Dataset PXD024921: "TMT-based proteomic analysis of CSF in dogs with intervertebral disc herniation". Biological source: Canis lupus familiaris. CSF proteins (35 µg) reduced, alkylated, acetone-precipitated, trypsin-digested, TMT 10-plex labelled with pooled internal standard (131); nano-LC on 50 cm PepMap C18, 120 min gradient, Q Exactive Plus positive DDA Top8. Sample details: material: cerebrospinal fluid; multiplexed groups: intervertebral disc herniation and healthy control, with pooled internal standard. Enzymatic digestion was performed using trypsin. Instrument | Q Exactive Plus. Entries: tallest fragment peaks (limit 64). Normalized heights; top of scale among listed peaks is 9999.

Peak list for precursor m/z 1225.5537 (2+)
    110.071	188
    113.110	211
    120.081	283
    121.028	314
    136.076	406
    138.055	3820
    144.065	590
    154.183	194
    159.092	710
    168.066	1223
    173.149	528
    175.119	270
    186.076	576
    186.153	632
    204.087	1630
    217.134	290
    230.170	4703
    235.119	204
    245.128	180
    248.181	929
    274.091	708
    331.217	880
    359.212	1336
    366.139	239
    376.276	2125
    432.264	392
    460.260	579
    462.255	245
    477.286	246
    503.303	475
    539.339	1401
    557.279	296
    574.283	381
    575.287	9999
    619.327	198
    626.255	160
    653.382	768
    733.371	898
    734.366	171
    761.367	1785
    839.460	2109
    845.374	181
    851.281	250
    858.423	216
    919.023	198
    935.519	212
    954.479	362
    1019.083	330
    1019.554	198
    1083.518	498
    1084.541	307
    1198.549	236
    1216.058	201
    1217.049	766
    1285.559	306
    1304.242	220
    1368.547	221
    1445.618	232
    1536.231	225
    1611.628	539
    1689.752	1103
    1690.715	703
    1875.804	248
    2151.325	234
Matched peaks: y(1) = 376.276, y(2) = 539.339, y(3) = 653.382, y(4) = 839.460, y(5) = 954.479, y(6) = 1083.518, y(7) = 1198.549, y(9) = 1445.618, y(11) = 1689.752, y(11)++ = 845.374, y(12) = 1875.804, b(1) = 359.212, b(2) = 460.260, b(3) = 575.287, b(4) = 761.367, b(5) = 858.423, b(11) = 1611.628, b(3)-H2O = 557.279, a(1) = 331.217, a(2) = 432.264, a(4) = 733.371, parent-NH3++ = 1217.049, int(PF-CO) = 217.134, int(PF) = 245.128, imm. F = 120.081, imm. Y = 136.076, imm. W = 159.092, intact tag = 230.170
Peptide candidates:
1. (tmt)-ETDWPFC(cam)SDEDWNYK(tmt) (confidence 99%)
Modifications: a TMT 6/10/11-plex tag on the N-terminus, carbamidomethylation on C7 and a TMT 6/10/11-plex tag on K15
Share of listed intensity explained: 65%
Protein match: Fibrinogen alpha chain (FGA, A0A8I3NBI4)
Species: Canis lupus